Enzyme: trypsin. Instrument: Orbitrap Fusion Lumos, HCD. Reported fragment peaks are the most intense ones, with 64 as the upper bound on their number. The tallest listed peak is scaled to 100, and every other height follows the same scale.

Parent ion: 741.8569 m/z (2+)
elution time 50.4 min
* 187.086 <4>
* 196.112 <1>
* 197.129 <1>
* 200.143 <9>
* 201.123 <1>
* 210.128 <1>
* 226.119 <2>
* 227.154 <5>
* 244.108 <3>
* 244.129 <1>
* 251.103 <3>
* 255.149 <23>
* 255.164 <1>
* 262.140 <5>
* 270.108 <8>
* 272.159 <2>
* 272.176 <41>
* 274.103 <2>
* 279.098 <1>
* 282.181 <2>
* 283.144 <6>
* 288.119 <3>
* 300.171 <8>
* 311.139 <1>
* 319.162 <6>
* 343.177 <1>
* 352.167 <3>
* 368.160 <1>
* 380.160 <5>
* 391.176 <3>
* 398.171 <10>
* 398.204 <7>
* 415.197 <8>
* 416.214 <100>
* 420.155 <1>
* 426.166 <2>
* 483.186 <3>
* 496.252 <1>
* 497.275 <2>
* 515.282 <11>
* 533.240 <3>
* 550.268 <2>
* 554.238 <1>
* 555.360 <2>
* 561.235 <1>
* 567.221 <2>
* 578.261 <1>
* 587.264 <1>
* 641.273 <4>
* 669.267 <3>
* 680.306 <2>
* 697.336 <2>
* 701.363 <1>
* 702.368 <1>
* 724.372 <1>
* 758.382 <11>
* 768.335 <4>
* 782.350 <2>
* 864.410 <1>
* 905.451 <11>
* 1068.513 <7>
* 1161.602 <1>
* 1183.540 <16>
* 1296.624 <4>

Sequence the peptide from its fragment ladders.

The neutral mass is 1481.699 Da for the 2+ precursor at m/z 741.8569.

y-ion series, C-terminus onward, starting at 19.018 (water plus a proton):
y2 262.140: +243.122 = tentatively D + K, or R + S, order unknown
y3 319.162: +57.022 = G
y4 416.214: +97.052 = P
y5 515.282: +99.068 = V
y6 701.363: +186.081 = W
y7 758.382: +57.019 = G
y8 905.451: +147.069 = F
y9 1068.513: +163.062 = Y
y10 1183.540: +115.027 = D
y11 1296.624: +113.084 = L/I
Delta (MH+ - last y): 186.08 = W

b ions: N-terminus first, starting mass one proton (1.007):
b2 300.171: +299.164 = tentatively L/I + W, order unknown
b3 415.197: +115.026 = D
b4 578.261: +163.064 = Y
b6 782.350: +204.089 = tentatively F + G, order unknown

That gives WLDYFGWVPG[gap 243.122]; these steps do not settle the rest. Leu and Ile weigh the same, so both are written L.

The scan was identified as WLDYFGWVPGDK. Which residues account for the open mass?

243.122 = DK (calculated 243.122)
Whole peptide: calculated 1481.698 Da, measured 1481.699.

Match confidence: 99%
Annotated peaks: 262.140 = y2; 319.162 = y3; 416.214 = y4; 515.282 = y5; 701.363 = y6; 758.382 = y7; 905.451 = y8; 1068.513 = y9; 1183.540 = y10; 1296.624 = y11; 300.171 = b2; 415.197 = b3; 578.261 = b4; 782.350 = b6; 244.129 = y2-H2O; 398.204 = y4-H2O; 497.275 = y5-H2O; 272.176 = a2; 550.268 = a4; 197.129 = int VP; 244.108 = int GW; 251.103 = int DY-CO; 270.108 = int PGD; 279.098 = int DY; 283.144 = int YF-CO; 311.139 = int YF; 343.177 = int GWV; 368.160 = int YFG; 391.176 = int FGW; 426.166 = int DYF; 483.186 = int DYFG; 554.238 = int YFGW